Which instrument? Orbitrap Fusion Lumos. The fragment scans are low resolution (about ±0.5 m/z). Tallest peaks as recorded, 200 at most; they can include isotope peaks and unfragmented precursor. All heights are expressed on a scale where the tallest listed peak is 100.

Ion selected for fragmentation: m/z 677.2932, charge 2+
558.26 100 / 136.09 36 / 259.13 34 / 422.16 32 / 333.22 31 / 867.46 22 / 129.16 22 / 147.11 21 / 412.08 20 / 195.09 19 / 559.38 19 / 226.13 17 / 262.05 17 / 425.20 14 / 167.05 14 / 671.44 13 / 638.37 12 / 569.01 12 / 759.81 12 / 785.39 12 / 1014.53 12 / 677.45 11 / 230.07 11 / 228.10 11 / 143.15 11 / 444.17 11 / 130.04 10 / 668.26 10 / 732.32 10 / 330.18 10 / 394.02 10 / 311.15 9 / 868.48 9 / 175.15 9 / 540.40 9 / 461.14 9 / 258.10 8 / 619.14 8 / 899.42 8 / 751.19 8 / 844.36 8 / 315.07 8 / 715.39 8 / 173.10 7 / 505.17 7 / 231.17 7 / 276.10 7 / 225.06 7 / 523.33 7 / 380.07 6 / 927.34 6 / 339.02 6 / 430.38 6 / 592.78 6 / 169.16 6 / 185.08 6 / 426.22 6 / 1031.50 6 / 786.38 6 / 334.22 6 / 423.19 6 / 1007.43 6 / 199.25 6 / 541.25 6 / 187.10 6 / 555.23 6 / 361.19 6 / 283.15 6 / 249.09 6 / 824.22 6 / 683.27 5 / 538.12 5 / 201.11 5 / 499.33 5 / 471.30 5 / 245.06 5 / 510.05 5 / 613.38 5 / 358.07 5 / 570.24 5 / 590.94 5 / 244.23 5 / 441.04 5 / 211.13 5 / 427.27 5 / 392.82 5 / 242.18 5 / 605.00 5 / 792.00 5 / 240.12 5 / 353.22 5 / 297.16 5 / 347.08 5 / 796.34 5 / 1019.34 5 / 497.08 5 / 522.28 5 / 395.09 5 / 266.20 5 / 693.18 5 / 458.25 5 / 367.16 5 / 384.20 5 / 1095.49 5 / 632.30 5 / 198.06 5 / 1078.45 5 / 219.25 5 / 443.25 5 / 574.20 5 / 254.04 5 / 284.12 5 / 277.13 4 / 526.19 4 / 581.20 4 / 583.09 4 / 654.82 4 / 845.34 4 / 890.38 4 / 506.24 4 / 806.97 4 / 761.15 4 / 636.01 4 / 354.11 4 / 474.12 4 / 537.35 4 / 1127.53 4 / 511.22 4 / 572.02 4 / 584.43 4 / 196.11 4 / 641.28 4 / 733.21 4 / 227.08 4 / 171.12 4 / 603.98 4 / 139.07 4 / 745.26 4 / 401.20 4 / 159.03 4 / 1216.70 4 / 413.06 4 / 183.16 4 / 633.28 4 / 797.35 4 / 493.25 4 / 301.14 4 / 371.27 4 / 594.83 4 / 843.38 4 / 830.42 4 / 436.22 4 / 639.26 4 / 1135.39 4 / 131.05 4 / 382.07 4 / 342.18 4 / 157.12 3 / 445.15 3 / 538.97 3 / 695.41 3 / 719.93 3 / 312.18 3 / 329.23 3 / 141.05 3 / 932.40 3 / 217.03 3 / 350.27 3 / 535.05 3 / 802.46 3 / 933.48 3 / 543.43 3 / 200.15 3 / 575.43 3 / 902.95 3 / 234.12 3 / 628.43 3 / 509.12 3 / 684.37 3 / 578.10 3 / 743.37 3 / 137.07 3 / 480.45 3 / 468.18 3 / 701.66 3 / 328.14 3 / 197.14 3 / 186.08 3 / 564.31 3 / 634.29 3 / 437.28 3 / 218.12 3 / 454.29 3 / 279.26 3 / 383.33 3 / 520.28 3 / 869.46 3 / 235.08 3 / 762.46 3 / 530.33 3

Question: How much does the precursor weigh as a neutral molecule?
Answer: Neutral mass: 1352.572 Da; formula: (m/z − 1.00728) × 2.

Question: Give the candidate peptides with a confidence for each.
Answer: (-17.03)-QM(+15.99)YM(+15.99)NLPQGEK
P(correct): 99%

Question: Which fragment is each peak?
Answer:
- 129.16: y_1-H2O+
- 136.09: imm Y
- 147.11: y_1+
- 258.10: y_2-H2O+
- 259.13: b_2+
- 276.10: y_2+
- 333.22: y_3+
- 394.02: a_3+
- 422.16: b_3+
- 423.19: b_3+ 13C
- 444.17: y_4-NH3+
- 445.15: y_4-NH3+ 13C
- 461.14: y_4+
- 558.26: y_5+
- 559.38: y_5+ 13C
- 668.26: parent-H2O++
- 671.44: y_6+
- 683.27: b_5+
- 684.37: b_5+ 13C
- 785.39: y_7+
- 786.38: y_7+ 13C
- 796.34: b_6+
- 1095.49: y_9+

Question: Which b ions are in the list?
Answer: b2, b3, b5 and b6.

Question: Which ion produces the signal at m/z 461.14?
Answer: Peak m/z 461.14 -> y_4+: the last 4 residues (QGEK), charge 1+.

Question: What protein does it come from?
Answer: Glutamine synthetase (Glul, P09606), residues 15 to 25.